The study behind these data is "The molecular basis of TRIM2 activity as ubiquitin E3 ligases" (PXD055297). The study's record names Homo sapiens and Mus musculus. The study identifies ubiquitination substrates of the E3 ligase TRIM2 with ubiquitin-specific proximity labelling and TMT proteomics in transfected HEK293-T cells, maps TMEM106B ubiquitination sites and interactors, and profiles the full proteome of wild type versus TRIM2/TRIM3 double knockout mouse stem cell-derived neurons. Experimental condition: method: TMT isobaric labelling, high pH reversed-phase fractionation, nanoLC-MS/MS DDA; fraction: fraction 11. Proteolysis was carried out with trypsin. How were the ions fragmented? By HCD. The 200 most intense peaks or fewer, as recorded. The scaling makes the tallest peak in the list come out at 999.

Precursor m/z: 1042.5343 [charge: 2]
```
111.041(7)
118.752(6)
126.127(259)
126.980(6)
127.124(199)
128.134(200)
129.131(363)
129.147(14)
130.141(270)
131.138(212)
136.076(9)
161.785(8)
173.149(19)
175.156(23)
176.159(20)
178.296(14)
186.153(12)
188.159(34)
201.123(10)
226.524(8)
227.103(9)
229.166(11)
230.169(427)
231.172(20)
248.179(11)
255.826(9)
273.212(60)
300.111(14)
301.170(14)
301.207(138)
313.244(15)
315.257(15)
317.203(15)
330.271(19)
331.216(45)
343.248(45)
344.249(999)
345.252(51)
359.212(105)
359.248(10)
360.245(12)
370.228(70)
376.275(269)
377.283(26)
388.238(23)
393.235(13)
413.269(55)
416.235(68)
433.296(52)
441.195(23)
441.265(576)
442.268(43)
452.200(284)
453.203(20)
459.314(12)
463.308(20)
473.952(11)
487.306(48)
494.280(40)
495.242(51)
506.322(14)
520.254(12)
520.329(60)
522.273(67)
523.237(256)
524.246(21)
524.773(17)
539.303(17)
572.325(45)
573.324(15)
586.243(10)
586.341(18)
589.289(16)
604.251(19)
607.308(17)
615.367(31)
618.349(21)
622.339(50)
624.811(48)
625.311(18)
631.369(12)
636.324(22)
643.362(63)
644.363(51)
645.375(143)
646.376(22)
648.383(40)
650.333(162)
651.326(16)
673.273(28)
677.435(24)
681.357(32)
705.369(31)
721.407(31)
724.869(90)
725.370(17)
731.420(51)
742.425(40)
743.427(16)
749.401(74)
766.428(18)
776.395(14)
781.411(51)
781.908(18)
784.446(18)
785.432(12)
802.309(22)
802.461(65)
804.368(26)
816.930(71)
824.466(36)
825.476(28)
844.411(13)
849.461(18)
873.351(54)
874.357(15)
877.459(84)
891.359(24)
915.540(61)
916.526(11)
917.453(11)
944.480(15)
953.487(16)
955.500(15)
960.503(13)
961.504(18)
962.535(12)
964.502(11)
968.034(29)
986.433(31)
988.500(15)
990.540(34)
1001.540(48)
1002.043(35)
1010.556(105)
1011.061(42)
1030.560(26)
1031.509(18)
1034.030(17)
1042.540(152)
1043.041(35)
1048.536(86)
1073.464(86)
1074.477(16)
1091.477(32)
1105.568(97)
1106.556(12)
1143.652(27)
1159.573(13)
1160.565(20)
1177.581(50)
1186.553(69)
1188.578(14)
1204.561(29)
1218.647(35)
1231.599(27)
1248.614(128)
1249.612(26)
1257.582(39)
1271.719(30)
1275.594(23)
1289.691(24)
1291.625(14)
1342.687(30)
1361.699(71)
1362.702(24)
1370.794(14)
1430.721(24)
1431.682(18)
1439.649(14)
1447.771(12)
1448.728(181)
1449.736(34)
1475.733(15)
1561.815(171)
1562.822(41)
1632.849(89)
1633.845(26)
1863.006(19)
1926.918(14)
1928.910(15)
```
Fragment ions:
- y1, 376.28
- y4, 645.38
- y6, 961.50
- y7, 1048.54
- y7++, 524.77
- y8, 1177.58
- y8++, 589.29
- y9, 1248.61
- y9++, 624.81
- y10, 1361.70
- y10++, 681.36
- y11, 1448.73
- y11++, 724.87
- y12, 1561.82
- y12++, 781.41
- y13, 1632.85
- y13++, 816.93
- b1, 301.21
- b2, 452.20
- b3, 523.24
- b4, 636.32
- y1-NH3, 359.25
- y5-NH3, 784.45
- y6-NH3, 944.48
- y7-NH3, 1031.51
- y8-H2O, 1159.57
- y9-NH3, 1231.60
- y11-H2O, 1430.72
- a1, 273.21
- a3, 495.24
- cleaved tag, 230.17
- reporter, 126.13
- reporter, 127.12
- reporter, 128.13
- reporter, 129.13
- reporter, 130.14
- reporter, 131.14
- cleaved tag iso1, 231.17
- b2 iso1, 453.20
- y9++ iso1, 625.31
- y4 iso1, 646.38
- y11++ iso1, 725.37
- y12++ iso1, 781.91
- y9 iso1, 1249.61
- y10 iso1, 1362.70
- y11 iso1, 1449.74
- y12 iso1, 1562.82
- y13 iso1, 1633.85
Proposed sequence: (+229.16)-AC(+47.98)ALSIAESC(+57.02)RPGDK(+229.16) [90%]
Modified residues: a TMT 6/10/11-plex tag on the N-terminus, trioxidation on C2, carbamidomethylation on C10 and a TMT 6/10/11-plex tag on K15; Elemental formula: C79[13C]8H148N22[15N]2O30S2; Calculated monoisotopic mass: 2083.0444 Da; Precursor error: +4.6 ppm; Bonds covered: 11 of 14; Order not fixed by the main ion series: C10-R11, P12-D14